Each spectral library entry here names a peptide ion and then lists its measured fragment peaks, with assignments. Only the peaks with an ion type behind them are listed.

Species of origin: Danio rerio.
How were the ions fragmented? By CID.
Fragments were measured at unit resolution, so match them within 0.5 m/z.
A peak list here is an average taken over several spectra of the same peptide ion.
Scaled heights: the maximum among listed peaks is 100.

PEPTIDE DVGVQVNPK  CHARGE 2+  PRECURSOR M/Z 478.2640
187.00=48 [a2]
215.00=30 [b2]
244.20=11 [y2 or a3]
272.00=15 [b3]
358.20=30 [y3]
359.20=8 [y3 M+1]
371.20=38 [b4]
372.20=9 [b4 M+1]
420.80=11 [y8++]
457.40=27 [y4]
458.40=11 [y4 M+1]
469.20=18 [parent-H2O++]
499.40=10 [b5]
580.40=6 [b6-H2O]
585.40=95 [y5]
586.40=32 [y5 M+1]
598.40=26 [b6]
599.40=7 [b6 M+1]
684.40=9 [y6]
712.40=11 [b7]
713.40=5 [b7 M+1]
741.40=100 [y7]
742.40=45 [y7 M+1]
Confidence: confident, 99%

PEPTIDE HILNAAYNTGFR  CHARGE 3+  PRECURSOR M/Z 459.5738
310.80=6 [b6++]
370.20=2 [y6-H2O++]
392.40=5 [b7++]
449.40=3 [b8++]
453.80=100 [parent-H2O+++]
480.40=3 [y4]
481.40=1 [y4 M+1]
499.80=10 [b9++]
549.40=5 [b5]
550.40=2 [b5 M+1]
576.40=2 [y5-H2O]
594.40=6 [y5]
595.40=2 [y5 M+1]
620.40=8 [b6 or y11++]
739.40=2 [y6-H2O]
740.40=2 [y6-NH3]
741.40=1 [y6-NH3 M+1]
757.40=5 [y6]
758.40=2 [y6 M+1]
Confidence: confident, 99%

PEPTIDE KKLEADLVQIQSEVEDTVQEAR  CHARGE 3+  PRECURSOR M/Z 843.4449
375.20=24 [y3]
503.40=32 [y4]
602.40=22 [y5]
625.00=19 [b11-H2O++]
634.00=31 [b11++]
703.40=43 [y6]
704.40=19 [y6 M+1]
742.00=46 [b13++]
791.40=59 [b14++]
818.40=62 [y7]
819.40=33 [y7 M+1]
856.00=36 [b15++]
897.60=53 [b8]
898.60=23 [b8 M+1]
913.60=25 [b16++ or y16-H2O++]
947.40=100 [y8]
948.40=42 [y8 M+1]
964.00=21 [b17++]
1013.60=48 [b18++]
1046.60=71 [y9]
1047.60=31 [y9 M+1]
1138.80=25 [b10]
1139.80=14 [b10 M+1]
1142.20=32 [b20++]
1175.60=24 [y10]
1176.60=14 [y10 M+1]
1177.60=29 [b21++]
1262.60=40 [y11]
1263.60=22 [y11 M+1]
Confidence: confident, 99%

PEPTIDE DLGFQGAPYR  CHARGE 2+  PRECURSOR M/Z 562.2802
229.00=12 [b2]
286.20=13 [b3]
433.20=24 [b4]
435.20=100 [y3]
436.20=24 [y3 M+1]
448.40=11 [y8++]
506.40=19 [y4]
543.40=15 [b5-H2O]
553.40=45 [parent-H2O++]
618.40=11 [b6]
671.40=19 [b7-H2O]
674.40=12 [y6-NH3]
689.40=37 [b7]
691.40=69 [y6]
692.40=20 [y6 M+1]
838.60=8 [y7]
895.60=40 [y8]
896.40=16 [y8 M+1]
Confidence: confident, 99%